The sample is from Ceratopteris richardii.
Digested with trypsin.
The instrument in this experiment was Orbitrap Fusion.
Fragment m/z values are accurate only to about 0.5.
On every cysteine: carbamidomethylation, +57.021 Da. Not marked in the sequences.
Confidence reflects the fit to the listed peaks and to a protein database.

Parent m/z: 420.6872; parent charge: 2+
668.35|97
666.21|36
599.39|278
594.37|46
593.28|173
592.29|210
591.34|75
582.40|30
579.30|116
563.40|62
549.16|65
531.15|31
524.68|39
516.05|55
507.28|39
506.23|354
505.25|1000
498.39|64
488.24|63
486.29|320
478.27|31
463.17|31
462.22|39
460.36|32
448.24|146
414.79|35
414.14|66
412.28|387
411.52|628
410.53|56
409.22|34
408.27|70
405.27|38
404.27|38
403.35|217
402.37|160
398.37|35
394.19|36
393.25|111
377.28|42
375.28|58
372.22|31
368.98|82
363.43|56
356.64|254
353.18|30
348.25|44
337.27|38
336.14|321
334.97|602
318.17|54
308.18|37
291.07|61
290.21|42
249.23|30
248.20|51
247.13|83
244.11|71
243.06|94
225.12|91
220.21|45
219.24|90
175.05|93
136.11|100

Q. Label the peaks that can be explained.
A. 136.11 = imm. Y, 175.05 = y1, 308.18 = a3, 334.97 = y5²⁺ or y2, 393.25 = b4, 394.19 = b4+i, 411.52 = p-H2O²⁺, 448.24 = y3, 478.27 = a5, 505.25 = y4, 666.21 = b6, 668.35 = y5

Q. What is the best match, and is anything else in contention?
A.
* DGYGICR 99%

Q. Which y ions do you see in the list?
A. y1, y3, y4 and y5.

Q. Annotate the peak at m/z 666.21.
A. The ion b6 accounts for m/z 666.21: the first 6 residues (DGYGIC), charge 1+.

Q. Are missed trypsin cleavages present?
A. Missed sites: 0.

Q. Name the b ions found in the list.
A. b4 and b6.